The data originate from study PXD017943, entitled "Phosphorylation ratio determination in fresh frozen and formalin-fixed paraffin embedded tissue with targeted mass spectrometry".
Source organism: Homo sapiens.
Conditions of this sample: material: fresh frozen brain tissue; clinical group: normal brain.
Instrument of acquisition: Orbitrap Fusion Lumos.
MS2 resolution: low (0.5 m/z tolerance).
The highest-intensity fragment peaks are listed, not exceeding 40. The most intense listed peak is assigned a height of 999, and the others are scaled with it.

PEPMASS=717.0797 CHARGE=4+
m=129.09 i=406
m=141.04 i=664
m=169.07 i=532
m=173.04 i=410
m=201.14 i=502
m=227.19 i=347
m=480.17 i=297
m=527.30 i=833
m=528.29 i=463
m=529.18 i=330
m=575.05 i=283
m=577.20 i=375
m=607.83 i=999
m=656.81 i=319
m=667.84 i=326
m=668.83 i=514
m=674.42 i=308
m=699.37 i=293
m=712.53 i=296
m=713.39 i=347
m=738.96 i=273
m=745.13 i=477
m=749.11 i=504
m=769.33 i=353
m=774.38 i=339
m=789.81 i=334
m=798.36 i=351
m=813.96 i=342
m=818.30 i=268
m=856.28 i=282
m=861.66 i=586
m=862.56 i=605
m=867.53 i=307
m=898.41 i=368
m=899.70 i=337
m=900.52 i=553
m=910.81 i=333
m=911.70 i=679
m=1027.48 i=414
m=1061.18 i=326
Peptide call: unknown
Measured neutral mass: 2864.290 Da